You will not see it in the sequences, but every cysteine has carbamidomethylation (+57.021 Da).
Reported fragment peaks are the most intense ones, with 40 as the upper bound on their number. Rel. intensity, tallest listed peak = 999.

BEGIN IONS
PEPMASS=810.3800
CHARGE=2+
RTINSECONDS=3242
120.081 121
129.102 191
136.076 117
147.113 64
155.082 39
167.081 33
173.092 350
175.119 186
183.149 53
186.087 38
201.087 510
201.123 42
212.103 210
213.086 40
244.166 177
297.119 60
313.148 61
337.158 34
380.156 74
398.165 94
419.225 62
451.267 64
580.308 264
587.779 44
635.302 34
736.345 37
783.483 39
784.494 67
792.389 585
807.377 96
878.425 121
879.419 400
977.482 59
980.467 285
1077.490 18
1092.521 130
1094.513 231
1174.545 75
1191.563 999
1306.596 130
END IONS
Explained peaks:
mz,ion
1191.563,y10+
792.389,y6+
201.087,b2+
879.419,y7+
173.092,a2+
980.467,y8+
580.308,y4+
1094.513,y9+
212.103,internal PN
175.119,y1+
1306.596,y11+
136.076,immonium Y
1174.545,y10-NH3+
451.267,y3+
313.148,internal PNT
213.086,internal DP
1077.490,y9-NH3+
Rank 1: AEIDPNTSPDEYLR
Assignment confidence: almost certain, 99%
Modifications: none
Elemental formula: C69H106N18O27
Order taken from the database: A1-E2, P9-D10, Y12-L13

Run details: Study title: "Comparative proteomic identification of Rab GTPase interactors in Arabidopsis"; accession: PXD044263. Sample: Arabidopsis thaliana. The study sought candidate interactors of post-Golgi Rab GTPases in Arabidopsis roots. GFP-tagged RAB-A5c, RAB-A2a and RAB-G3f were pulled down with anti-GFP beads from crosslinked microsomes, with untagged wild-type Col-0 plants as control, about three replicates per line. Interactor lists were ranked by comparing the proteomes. Sample conditions: strain: Col-0; material: roots; treatment: naphthyl acetic acid; dose: 5 µM; time: 3 days after treatment (17 days growth); medium: 0.3x Murashige and Skoog, 1% sucrose, liquid; extract: anti-GFP co-immunoprecipitation of crosslinked microsomes. Proteins were digested with trypsin. The data come from Q Exactive.